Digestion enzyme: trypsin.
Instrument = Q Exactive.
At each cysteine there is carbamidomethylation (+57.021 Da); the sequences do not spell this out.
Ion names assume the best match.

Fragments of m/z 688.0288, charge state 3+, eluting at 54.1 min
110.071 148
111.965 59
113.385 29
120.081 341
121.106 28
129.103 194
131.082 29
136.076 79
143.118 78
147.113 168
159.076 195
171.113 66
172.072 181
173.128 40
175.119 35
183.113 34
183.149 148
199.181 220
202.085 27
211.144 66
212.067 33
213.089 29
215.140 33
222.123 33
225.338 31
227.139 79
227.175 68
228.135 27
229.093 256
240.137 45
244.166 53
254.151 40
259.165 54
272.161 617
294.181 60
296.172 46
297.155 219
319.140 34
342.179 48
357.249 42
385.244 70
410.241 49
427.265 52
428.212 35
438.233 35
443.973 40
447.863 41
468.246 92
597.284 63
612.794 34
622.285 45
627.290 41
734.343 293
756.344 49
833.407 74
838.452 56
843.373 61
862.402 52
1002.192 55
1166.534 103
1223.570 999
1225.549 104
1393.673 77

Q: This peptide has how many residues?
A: 20 residues in total.

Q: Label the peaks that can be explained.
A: 147.113: y1; 294.181: y2; 468.246: y4; 597.284: y5; 734.343: y6; 833.407: y7; 1166.534: y10; 1223.570: y11; 1393.673: y13; 159.076: b2; 272.161: b3; 385.244: b4; 129.103: y1-18; 254.151: b3-18; 131.082: a2; 244.166: a3; 357.249: a4; 143.118: int. GI-28; 171.113: int. GI; 172.072: int. GN; 199.181: int. II-28; 227.175: int. II; 228.135: int. GIG; 229.093: int. GNG; 342.179: int. LGNG; 110.071: H immonium; 120.081: F immonium

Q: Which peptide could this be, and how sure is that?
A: TGIILGNGIGGFEVHESSFK, 99%

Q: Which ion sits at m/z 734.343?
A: The ion y6 gives the peak at m/z 734.343; it corresponds to the last 6 residues (HESSFK), charge 1+.